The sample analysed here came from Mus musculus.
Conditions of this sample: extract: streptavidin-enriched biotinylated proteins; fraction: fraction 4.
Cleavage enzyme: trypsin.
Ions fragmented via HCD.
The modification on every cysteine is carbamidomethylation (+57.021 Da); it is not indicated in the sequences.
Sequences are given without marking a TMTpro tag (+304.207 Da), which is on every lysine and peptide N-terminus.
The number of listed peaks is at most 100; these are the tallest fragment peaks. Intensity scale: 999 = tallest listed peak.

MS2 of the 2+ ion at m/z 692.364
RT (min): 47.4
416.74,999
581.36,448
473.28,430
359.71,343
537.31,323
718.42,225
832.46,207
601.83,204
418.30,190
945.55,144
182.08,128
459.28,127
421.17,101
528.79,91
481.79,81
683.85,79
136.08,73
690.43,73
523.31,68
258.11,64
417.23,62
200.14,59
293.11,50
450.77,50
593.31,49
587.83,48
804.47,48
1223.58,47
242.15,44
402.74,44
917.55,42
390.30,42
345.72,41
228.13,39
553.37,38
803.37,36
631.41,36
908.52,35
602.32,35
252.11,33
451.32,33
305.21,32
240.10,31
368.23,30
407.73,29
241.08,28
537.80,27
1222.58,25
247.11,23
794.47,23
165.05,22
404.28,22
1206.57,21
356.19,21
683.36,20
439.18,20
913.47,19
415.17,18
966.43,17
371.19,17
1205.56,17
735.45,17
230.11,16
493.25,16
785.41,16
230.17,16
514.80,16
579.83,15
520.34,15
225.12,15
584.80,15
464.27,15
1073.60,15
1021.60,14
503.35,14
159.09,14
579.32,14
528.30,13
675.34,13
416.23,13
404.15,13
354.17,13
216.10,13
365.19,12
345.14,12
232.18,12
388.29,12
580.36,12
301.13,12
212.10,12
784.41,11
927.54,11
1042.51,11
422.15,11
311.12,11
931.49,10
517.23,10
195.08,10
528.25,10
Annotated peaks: y_1 (182.08); y_2 (311.12); y_3 (439.18); y_6 (803.37); y_7 (966.43); b_1 (418.30); b_2 (581.36); b_3 (718.42); b_4 (832.46); b_4(2+) (416.74); b_5 (945.55); b_5(2+) (473.28); b_6 (1073.60); b_6(2+) (537.31); b_7(2+) (601.83); y_2-H2O (293.11); y_3-H2O (421.17); y_3-NH3 (422.15); b_4-H2O(2+) (407.73); b_5-H2O (927.54); b_5-H2O(2+) (464.27); b_6-H2O(2+) (528.30); b_6-NH3(2+) (528.79); b_7-NH3(2+) (593.31); a_1 (390.30); a_2 (553.37); a_3 (690.43); a_4 (804.47); a_5 (917.55); p-H2O(2+) (683.36); p-NH3(2+) (683.85); int NL-CO (200.14); int NL (228.13); int QE-CO (230.11); int QE-H2O (240.10); int LQ (242.15); int HN (252.11); int QE (258.11); int YH (301.13); int NLQ (356.19); int HNL (365.19); int LQE (371.19); int YHN (415.17); int HNLQ (493.25); int YHNL (528.25); Y immonium (136.08); intact tag (305.21)
First choice: LYHNLQEY (0.99)
Mods: only the fixed ones
Elemental formula: C58[13C]7H95N13[15N]2O18
Monoisotopic mass: 1382.7155 Da
Explained intensity: 73%
Bonds covered: 7 of 7
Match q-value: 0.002
From protein: Aspartate beta-hydroxylase domain-containing protein 2 (Asphd2, Q80VP9)
Residues: 100-107
Protein's organism: Mus musculus
Measured neutral mass: 1382.713 Da
Specificity: one end was not made by the enzyme